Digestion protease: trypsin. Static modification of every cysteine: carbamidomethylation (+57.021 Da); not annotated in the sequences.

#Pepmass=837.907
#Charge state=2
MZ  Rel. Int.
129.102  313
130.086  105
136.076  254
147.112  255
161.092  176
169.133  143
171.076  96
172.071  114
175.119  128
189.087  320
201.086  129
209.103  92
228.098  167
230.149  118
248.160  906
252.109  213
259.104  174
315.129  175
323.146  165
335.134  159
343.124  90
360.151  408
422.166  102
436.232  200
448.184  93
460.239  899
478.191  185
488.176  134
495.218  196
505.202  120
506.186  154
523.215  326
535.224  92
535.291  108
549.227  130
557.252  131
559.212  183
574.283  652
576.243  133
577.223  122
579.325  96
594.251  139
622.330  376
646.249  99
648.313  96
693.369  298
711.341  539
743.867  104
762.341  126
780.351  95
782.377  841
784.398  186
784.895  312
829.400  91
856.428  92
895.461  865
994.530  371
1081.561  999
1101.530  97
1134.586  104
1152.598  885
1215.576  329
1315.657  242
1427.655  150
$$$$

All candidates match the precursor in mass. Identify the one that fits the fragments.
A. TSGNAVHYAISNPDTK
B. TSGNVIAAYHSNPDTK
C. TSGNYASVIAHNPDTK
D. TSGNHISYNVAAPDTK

The answer is TSGNYASVIAHNPDTK, option C.

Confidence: 99%
Explained peaks: {"y_1-H2O": 129.102, "y_1-NH3": 130.086, "imm. Y": 136.076, "y_1": 147.112, "a_2": 161.092, "b_2-H2O": 171.076, "internal GN": 172.071, "b_2": 189.087, "internal AH": 209.103, "b_3-H2O": 228.098, "y_2-H2O": 230.149, "y_2": 248.160, "internal HN": 252.109, "internal SGN": 259.104, "internal AHN": 323.146, "internal GNY": 335.134, "b_4-NH3": 343.124, "b_4": 360.151, "internal SGNY": 422.166, "internal IAHN": 436.232, "y_4": 460.239, "a_5": 495.218, "b_5-H2O": 505.202, "b_5-NH3": 506.186, "b_5": 523.215, "y_5-NH3": 557.252, "y_5": 574.283, "b_6-H2O": 576.243, "b_6-NH3": 577.223, "b_6": 594.251, "y_6": 711.341, "y_14(2+)": 743.867, "b_8-H2O": 762.341, "b_8": 780.351, "y_7": 782.377, "precursor-NH3(2+)": 829.400, "y_8": 895.461, "y_9": 994.530, "y_10": 1081.561, "b_11": 1101.530, "y_11-H2O": 1134.586, "y_11": 1152.598, "b_12": 1215.576, "y_12": 1315.657, "b_14": 1427.655}